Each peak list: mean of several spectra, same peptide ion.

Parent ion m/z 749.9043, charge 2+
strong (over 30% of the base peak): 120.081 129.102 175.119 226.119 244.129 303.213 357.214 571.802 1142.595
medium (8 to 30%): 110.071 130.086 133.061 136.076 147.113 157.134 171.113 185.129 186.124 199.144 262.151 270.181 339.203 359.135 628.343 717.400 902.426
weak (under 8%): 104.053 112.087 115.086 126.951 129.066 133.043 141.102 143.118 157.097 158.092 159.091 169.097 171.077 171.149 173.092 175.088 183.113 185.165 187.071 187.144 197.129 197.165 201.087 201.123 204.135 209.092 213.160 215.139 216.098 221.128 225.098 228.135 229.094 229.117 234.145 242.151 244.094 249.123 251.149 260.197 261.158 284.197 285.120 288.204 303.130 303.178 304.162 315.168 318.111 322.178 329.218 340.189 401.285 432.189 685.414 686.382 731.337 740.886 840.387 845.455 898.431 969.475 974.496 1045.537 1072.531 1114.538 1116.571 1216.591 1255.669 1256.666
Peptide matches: {"DKIPAEQWLDKR": 0.99}
Modified residues: none
Molecular formula: C67H107N19O20
Calculated mass: 1497.7940 Da
Protein: Protein/nucleic acid deglycase 3 (yajL, Q46948)
Location: 132-143
Protein's organism: Escherichia coli
Residues whose order the peaks leave open: D1-K2, W8-D10
Ion assignments: 1142.595 (y9), 175.119 (y1), 303.213 (y2), 244.129 (b2), 357.214 (b3), 571.802 (y9^2+), 226.119 (b2-18), 339.203 (b3-18), 628.343 (y10^2+), 717.400 (y5), 329.218 (a3), 141.102 (int(PA-28)), 974.496 (y7), 845.455 (y6), 1045.537 (y8), 201.123 (int(LD-28)), 169.097 (int(PA)), 340.189 (b3-17), 1256.666 (y10 M+1), 740.886 (precursor-18^2+), 159.091 (imm. W), 158.092 (y1-17), 201.087 (int(AE)), 1255.669 (y10), 229.117 (int(LD)), 173.092 (int(AE-28)), 112.087 (imm. R-17)

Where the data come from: Organism: Escherichia coli. The spectra were recorded with HCD fragmentation.